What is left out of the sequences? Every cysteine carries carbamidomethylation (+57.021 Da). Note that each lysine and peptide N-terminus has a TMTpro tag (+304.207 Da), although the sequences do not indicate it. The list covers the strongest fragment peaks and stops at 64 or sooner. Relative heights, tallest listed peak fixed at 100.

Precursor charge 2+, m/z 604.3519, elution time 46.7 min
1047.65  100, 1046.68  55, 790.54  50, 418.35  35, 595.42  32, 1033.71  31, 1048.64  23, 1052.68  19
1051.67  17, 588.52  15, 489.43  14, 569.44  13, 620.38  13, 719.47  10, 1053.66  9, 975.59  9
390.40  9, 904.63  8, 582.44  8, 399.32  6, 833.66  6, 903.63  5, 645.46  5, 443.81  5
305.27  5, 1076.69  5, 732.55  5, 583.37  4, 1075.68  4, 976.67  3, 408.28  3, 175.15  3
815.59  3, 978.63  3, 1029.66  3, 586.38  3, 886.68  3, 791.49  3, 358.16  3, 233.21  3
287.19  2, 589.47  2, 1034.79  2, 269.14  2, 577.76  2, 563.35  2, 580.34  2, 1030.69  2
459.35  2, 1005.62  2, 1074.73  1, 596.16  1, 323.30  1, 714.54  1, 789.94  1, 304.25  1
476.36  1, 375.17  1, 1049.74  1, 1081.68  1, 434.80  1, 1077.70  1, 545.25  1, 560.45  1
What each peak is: y1 = 175.15; y2-NH3 = 287.19; y2 = 304.25; a1 = 390.40; b1 = 418.35; b2 = 489.43; b3 = 588.52; b3 iso1 = 589.47; prec-H2O^2 = 595.42; y6 = 620.38; b4 = 645.46; y7 = 719.47; b5 = 732.55; y8 = 790.54; y8 iso1 = 791.49; b6-H2O = 815.59; b6 = 833.66; b7-H2O = 886.68; b7 = 904.63; b8 = 1033.71; b8 iso1 = 1034.79
Candidate: IAVGSTAER
Estimated confidence: 0.99
Modified residues: only the fixed ones
Formula: C45[13C]7H91N13[15N]2O17
Theoretical neutral mass: 1206.6893 Da
Share of listed intensity explained: 43%
Protein match: Phosphoenolpyruvate-protein phosphotransferase (ptsP, A0A5P2B0R5)
Location: 92-100
Species: Streptomyces venezuelae
Neutral mass: 1206.689 Da
Stretches of unproven order: none

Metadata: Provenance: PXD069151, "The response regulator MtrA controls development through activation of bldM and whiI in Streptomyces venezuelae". organism=Streptomyces venezuelae. The study asks how the response regulator MtrA controls development in Streptomyces venezuelae, whose deletion mutant is bald on R2YE but sporulates on MYM agar. Wild-type and mtrA deletion strains were grown on MYM or R2YE (without glucose) agar and compared by TMT-multiplexed proteomics. Conditions of this sample: strain: NRRL B-65442; material: mycelium from agar colonies; time: 5 days; mixed channels: wild type and mtrA deletion, each on MYM agar and R2YE agar; genome: NZ_CP018074.1. Cleaved with trypsin. Acquisition: CID on Orbitrap Eclipse. Expect fragment mass errors of up to 0.5 m/z.